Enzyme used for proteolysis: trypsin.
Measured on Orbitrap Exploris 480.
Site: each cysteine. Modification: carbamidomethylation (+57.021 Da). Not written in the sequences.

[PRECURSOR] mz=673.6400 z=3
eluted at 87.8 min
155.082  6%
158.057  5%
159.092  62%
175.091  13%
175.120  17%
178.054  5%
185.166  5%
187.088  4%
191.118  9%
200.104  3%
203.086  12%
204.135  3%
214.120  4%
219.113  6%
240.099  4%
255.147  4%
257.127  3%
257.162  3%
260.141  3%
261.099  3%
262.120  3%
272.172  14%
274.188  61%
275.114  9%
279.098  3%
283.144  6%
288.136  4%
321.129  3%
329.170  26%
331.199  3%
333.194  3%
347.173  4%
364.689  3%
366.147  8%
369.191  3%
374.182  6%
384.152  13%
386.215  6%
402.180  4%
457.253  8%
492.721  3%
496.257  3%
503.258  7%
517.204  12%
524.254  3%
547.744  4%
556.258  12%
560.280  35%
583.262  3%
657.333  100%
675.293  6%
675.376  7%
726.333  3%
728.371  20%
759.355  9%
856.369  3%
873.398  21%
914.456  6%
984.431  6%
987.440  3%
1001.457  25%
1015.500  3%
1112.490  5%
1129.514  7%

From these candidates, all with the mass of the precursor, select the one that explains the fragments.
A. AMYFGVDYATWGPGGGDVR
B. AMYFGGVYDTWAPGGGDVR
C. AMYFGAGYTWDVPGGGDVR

(B)
Count of matched b and y ions: 8 for A, 13 for B and 8 for C.

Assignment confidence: confident, 99%
Peak identities:
155.082: int. PG
159.092: imm(W)
175.091: a2
175.120: y1
203.086: b2
214.120: int. GGV
257.162: y2-17
260.141: int. TW-28
262.120: int. FGG
274.188: y2
279.098: int. YD
288.136: int. TW
329.170: y7^2
364.689: y8^2
366.147: b3
384.152: int. PGGGD
503.258: y5
560.280: y6
657.333: y7
726.333: b7
728.371: y8
914.456: y9
1015.500: y10